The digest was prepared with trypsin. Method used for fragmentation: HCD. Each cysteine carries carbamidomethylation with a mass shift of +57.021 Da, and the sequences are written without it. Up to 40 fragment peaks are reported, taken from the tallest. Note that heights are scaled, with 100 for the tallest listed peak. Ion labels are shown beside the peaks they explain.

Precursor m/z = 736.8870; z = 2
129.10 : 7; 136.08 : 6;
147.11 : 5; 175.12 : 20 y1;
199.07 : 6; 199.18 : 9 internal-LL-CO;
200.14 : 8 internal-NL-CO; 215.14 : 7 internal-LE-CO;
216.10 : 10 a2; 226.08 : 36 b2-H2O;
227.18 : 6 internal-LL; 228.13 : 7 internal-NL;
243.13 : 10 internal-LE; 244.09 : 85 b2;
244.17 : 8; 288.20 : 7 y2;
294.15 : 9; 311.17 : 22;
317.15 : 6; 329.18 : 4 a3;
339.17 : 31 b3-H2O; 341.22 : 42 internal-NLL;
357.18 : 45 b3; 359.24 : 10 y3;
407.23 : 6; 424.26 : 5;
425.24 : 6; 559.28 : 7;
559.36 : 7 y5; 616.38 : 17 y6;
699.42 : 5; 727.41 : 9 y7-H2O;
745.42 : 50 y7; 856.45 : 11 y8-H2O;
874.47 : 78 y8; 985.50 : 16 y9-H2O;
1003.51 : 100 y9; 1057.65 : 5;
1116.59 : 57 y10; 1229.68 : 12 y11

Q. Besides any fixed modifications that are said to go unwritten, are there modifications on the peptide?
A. Yes, this peptide has deamidation on Q7.

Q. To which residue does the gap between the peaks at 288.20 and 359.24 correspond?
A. For a gap of 71.04, the match is alanine (A), with residue mass 71.04.

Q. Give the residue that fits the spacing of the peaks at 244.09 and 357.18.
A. It works out to 113.09, which fits leucine or isoleucine (L/I) (residue mass 113.08).

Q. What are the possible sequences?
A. ENLLEEQ[Deamidated]GSIALR (almost certain)

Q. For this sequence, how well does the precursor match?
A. Theory gives m/z 736.8832; the error is then +5.2 ppm.

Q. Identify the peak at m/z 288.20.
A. The m/z 288.20 peak is y2, meaning the last 2 residues (LR), charge 1+.

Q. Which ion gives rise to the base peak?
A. At m/z 1003.51: y9, corresponding to the last 9 residues (EEQGSIALR), charge 1+.

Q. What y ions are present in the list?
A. y1, y2, y3, y5, y6, y7, y8, y9, y10 and y11.